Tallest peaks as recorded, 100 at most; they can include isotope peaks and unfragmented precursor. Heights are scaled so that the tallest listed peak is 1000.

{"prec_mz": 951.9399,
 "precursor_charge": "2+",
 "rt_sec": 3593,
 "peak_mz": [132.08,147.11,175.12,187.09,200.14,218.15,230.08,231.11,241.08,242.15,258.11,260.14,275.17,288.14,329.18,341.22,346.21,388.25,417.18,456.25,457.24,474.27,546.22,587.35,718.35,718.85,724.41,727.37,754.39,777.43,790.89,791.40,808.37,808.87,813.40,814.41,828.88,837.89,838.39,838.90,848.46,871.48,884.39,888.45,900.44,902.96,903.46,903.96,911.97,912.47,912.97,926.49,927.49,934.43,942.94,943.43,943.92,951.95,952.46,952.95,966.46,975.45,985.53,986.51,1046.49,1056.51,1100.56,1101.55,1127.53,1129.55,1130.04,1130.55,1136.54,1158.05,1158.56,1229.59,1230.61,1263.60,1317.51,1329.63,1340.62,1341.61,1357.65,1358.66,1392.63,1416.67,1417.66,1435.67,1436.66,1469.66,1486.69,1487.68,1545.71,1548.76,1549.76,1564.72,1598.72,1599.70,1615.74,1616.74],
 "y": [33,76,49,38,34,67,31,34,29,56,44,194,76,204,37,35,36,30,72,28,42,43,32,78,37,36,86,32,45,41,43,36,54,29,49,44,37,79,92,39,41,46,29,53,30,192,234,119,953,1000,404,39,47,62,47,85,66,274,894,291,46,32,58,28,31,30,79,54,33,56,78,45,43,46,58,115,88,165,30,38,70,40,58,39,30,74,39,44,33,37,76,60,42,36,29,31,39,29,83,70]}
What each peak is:
147.11 y1 +K
218.15 y2 +A
346.21 y3 +Q
474.27 y4 +Q
587.35 y5 +L
724.41 y6 +H
871.48 y7 +F
985.53 y8 +N
1100.56 y9 +D
1229.59 y10 +E
1357.65 y11 +Q
1486.69 y12 +E
1615.74 y13 +E
808.37 y13 2+
288.14 b2 +TW
417.18 b3 +E
546.22 b4 +E
200.14 y2-H2O
329.18 y3-NH3
456.25 y4-H2O
457.24 y4-NH3
1340.62 y11-NH3
1469.66 y12-NH3
1598.72 y13-NH3
260.14 a2
942.94 precursor-H2O 2+
943.43 precursor-NH3 2+
808.87 y13 2+ isotope
1101.55 y9 isotope
1341.61 y11-NH3 isotope
1358.66 y11 isotope
1616.74 y13 isotope
Ranked matches:
1. TWEEQEDNFHLQQAK (99%)
Modified residues: none
Explained intensity: 23%
Cleavages seen: 13 of 14
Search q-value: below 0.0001
From protein: Splicing factor Cactin (CACTIN, Q8WUQ7)
Location: 279-293
Order taken from the database: T1-W2

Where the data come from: Sample organism: Homo sapiens. Protein cleavage by trypsin. Acquisition details: instrument Q Exactive HF, fragmentation HCD.